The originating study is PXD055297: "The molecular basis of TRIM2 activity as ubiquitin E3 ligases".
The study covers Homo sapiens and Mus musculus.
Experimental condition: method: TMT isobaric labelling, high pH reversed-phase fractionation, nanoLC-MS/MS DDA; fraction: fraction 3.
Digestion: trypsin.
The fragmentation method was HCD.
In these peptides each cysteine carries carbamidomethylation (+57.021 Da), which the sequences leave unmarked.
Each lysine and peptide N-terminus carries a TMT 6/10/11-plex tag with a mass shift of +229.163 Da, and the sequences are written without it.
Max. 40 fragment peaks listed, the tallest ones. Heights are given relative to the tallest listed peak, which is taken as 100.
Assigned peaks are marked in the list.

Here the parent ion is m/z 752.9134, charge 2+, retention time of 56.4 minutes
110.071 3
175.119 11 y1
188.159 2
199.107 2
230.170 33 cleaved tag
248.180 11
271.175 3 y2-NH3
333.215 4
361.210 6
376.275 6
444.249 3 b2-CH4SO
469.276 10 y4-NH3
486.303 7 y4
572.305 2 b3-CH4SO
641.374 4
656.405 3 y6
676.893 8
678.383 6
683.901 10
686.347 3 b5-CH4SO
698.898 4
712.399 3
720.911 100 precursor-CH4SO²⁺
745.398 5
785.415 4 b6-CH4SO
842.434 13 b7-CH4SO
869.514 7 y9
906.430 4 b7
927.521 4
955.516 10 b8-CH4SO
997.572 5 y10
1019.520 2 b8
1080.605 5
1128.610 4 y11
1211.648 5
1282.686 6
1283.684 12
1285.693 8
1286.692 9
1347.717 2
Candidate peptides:
  M(+15.99)MQGGVGIPTIR [0.60]
  MM(+15.99)QGGVGIPTIR [0.35]
The doubt is over which residue is modified.
Neutral mass: 1503.812 Da